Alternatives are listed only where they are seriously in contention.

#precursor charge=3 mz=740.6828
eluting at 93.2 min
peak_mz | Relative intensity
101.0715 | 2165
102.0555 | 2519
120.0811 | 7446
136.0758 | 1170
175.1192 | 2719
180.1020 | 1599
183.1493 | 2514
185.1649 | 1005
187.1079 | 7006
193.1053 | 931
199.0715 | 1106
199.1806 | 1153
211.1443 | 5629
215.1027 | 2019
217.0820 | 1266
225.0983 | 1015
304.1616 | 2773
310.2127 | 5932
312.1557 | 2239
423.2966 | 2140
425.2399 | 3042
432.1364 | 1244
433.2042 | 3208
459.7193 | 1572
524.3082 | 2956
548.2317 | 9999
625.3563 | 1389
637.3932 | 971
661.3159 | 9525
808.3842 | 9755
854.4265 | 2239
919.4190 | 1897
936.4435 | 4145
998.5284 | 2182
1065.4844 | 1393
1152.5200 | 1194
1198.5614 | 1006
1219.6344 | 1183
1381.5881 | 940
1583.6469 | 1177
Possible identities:
1) DVPLVISDGGDSEQFIDEER (confidence 80%)
2) DVPLVISDGGDSEQFLDEER (confidence 15%)
Measured neutral mass: 2219.027 Da
Annotation, assuming the first:
imm(Q) 101.07
imm(E) 102.06
imm(F) 120.08
y1 175.12
int PL-28 183.15
a2 187.11
int SE-18 199.07
int PL 211.14
b2 215.10
int SE 217.08
y2 304.16
int VPL 310.21
b3 312.16
int PLVI 423.30
b4 425.24
y3 433.20
y7-18^2 459.72
b5 524.31
y4 548.23
int PLVISD 625.36
b6 637.39
y5 661.32
y6 808.38
y7-17 919.42
y7 936.44
y8 1065.48
y9 1152.52
y12 1381.59
y14 1583.65

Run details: Organism(s): Homo sapiens. Sample conditions: material: saliva; clinical group: healthy; fraction: 5. Tandem mass spectra were obtained by HCD.